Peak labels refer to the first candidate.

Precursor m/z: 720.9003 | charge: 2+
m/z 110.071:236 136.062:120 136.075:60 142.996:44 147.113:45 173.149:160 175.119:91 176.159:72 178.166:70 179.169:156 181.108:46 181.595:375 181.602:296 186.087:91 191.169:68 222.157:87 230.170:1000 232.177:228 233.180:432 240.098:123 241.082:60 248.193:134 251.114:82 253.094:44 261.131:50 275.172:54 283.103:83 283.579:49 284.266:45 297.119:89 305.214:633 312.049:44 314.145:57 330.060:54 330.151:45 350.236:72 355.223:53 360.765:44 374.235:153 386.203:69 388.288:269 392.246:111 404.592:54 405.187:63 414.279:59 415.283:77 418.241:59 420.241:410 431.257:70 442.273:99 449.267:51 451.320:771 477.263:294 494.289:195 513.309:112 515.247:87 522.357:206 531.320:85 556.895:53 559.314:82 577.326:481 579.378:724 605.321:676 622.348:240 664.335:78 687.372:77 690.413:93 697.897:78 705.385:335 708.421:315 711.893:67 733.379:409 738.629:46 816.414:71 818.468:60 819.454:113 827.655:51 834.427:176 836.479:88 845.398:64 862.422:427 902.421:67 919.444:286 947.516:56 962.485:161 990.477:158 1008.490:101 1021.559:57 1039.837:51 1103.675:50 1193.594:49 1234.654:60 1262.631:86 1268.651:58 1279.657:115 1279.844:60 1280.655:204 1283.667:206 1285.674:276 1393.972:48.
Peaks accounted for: 451.320 (y1) | 522.357 (y2) | 579.378 (y3) | 708.421 (y4) | 836.479 (y5) | 1021.559 (y7) | 420.241 (b1) | 477.263 (b2) | 605.321 (b3) | 733.379 (b4) | 862.422 (b5) | 919.444 (b6) | 990.477 (b7) | 690.413 (y4-H2O) | 818.468 (y5-H2O) | 819.454 (y5-NH3) | 947.516 (y6-NH3) | 845.398 (b5-NH3) | 902.421 (b6-NH3) | 392.246 (a1) | 449.267 (a2) | 577.326 (a3) | 705.385 (a4) | 834.427 (a5) | 962.485 (a7) | 711.893 (prec-H2O 2+) | 314.145 (internal-GQQ) | 305.214 (cleaved tag)
Interpretation: (tmtpro)-S(fo)GQQEGAK(tmtpro)
Estimated confidence: high
Modifications: a TMTpro tag on the N-terminus, formylation on S1 and a TMTpro tag on K8
Calculated mass: 1439.7866 Da
Precursor mass error: -0.4 ppm
Source protein: Aldehyde dehydrogenase, mitochondrial (Aldh2, P47738)
Organism: Mus musculus
Neutral mass: 1439.786 Da
Order taken from the database: none

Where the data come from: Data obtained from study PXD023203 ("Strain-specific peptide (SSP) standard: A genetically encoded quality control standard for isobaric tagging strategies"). Organism of origin: Mus musculus. The sample: material: liver; mixed channels: liver from 8 mouse strains (129S1/SvImJ, A/J, C57BL/6J, CAST/EiJ, NOD/ShiLtJ, NZO/HlLtJ, PWK/PhJ, WSB/EiJ). Peptides were produced with trypsin as the protease. Spectra from Orbitrap Eclipse, fragmentation method HCD.